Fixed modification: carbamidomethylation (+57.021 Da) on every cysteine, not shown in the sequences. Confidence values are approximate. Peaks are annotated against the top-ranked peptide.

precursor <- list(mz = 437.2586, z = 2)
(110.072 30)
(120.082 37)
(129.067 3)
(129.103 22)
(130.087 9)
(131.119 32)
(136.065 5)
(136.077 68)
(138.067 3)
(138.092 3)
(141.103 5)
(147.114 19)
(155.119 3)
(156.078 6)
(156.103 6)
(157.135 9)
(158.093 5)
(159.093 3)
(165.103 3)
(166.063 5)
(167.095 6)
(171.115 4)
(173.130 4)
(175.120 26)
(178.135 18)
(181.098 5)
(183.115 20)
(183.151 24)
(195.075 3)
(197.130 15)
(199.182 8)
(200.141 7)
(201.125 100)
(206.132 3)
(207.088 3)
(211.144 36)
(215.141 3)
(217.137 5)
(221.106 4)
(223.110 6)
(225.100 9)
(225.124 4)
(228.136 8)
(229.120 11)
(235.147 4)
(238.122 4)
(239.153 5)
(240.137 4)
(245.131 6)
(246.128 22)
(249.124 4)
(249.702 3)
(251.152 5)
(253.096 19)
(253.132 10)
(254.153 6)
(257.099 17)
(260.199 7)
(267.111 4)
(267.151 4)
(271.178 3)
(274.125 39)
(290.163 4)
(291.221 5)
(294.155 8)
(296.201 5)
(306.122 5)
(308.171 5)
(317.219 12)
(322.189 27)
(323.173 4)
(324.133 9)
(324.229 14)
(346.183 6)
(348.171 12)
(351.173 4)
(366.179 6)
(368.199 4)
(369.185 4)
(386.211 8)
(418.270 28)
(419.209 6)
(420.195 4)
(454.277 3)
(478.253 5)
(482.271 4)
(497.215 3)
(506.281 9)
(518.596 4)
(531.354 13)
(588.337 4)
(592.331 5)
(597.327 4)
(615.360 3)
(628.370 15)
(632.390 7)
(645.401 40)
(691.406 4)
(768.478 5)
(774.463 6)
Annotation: 147.114: y1+ | 260.199: y2+ | 317.219: y3+ | 418.270: y4+ | 531.354: y5+ | 645.401: y6+ | 229.120: b2+ | 129.103: y1-H2O+ | 130.087: y1-NH3+ | 628.370: y6-NH3+ | 201.125: a2+
Match: DLNLTGLK
ID confidence: 99%
PTMs: none
Formula: C38H68N10O13
Backbone bonds with an ion: 6 of 7
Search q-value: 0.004
Measured neutral mass: 872.503 Da

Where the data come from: Proteins were proteolysed with trypsin. Instrument used: Orbitrap Fusion Lumos. Fragmentation used: HCD.